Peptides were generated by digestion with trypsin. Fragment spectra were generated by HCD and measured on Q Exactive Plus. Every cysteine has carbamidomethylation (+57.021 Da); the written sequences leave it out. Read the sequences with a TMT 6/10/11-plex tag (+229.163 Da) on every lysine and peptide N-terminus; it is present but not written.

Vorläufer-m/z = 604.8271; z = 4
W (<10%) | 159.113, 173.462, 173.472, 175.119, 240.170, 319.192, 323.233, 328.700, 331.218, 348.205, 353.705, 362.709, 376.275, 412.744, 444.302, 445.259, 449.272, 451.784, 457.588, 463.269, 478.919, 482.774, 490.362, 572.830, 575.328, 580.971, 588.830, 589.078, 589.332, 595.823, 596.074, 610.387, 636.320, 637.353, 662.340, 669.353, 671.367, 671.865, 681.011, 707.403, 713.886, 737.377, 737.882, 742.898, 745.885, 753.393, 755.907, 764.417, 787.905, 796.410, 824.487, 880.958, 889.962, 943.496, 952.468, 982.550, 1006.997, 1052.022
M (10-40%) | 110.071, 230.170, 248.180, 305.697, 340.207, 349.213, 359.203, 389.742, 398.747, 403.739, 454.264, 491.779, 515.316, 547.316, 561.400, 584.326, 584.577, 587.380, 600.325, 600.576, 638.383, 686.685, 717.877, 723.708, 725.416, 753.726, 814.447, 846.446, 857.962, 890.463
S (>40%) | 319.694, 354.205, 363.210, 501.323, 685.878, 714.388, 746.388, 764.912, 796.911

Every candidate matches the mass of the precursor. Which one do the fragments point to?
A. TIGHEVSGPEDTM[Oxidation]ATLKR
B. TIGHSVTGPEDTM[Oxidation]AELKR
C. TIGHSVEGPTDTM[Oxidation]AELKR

Option B. Matched b and y ions: 8 for A, 23 for B and 16 for C.

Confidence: 99%
Peak labels: 110.071 = immonium H, 175.119 = y1, 230.170 = intact tag, 319.694 = b4++, 323.233 = y3++, 331.218 = b1, 354.205 = b5-H2O++, 363.210 = b5++, 403.739 = b6-H2O++, 412.744 = b6++, 444.302 = b2, 454.264 = b7-H2O++, 463.269 = b7++, 478.919 = y10+++, 482.774 = b8-H2O++, 491.779 = b8++, 501.323 = b3, 515.316 = y7-CH4SO++, 547.316 = y7++, 588.830 = precursor-CH4SO++++, 589.078 = precursor-CH4SO++++ M+1, 589.332 = precursor-CH4SO++++ M+2, 595.823 = b10-H2O++, 600.325 = precursor-H2O++++, 600.576 = precursor-NH3++++, 610.387 = a4, 637.353 = y9-CH4SO++, 638.383 = b4, 662.340 = b11++, 669.353 = y9++, 685.878 = y10-CH4SO++, 707.403 = b5-H2O, 714.388 = y11-CH4SO++, 717.877 = y10++, 725.416 = b5, 737.377 = y11-H2O++, 737.882 = y11-H2O++ M+1, 746.388 = y11++, 764.912 = y12-CH4SO++, 787.905 = y12-H2O++, 796.911 = y12++, 814.447 = y13-CH4SO++, 824.487 = b6, 846.446 = y13++, 857.962 = y14-CH4SO++, 880.958 = y14-H2O++, 889.962 = y14++, 890.463 = y14++ M+1, 982.550 = b8